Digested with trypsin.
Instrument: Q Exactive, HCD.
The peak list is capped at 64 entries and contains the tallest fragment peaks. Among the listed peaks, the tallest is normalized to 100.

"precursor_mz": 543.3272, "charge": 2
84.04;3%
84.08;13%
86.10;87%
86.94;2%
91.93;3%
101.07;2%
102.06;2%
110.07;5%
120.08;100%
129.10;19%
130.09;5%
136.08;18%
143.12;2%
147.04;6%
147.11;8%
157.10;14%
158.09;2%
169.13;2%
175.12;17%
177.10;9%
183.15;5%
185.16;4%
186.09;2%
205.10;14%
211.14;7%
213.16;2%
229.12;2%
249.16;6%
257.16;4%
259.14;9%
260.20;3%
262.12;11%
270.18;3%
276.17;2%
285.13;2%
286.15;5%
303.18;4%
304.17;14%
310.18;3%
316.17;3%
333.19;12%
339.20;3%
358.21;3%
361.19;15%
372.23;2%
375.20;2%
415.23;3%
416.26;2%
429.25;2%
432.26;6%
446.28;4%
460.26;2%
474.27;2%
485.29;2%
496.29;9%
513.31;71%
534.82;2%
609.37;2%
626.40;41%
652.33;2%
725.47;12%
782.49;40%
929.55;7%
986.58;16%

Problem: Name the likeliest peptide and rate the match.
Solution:
- VGFGVLPLQR: high, 99%

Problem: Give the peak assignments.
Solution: y1 (175.12), y2 (303.18), y3 (416.26), y4 (513.31), y5 (626.40), y6 (725.47), y7 (782.49), y8 (929.55), y9 (986.58), b2 (157.10), b3 (304.17), b4 (361.19), b5 (460.26), y1-NH3 (158.09), y4-NH3 (496.29), y5-NH3 (609.37), a2 (129.10), a3 (276.17), a4 (333.19), a5 (432.26), int(GF-CO) (177.10), int(LP-CO) (183.15), int(VL-CO) (185.16), int(GF) (205.10), int(LP) (211.14), int(VL) (213.16), int(GFG) (262.12), int(GVL) (270.18), int(PLQ) (339.20), imm(Q-NH3) (84.04), imm(L/I) (86.10), imm(Q) (101.07), imm(F) (120.08)

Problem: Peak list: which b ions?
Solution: b2, b3, b4 and b5.

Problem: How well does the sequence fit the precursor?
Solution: Error +0.5 ppm vs. calculated m/z 543.3269.

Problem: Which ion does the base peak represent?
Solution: That's imm(F) at m/z 120.08, in other words the immonium ion of phenylalanine.

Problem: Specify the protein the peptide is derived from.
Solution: Aldo/keto reductase (Cst_c22270, L7VQW6, Thermoclostridium stercorarium), residues 16 to 25.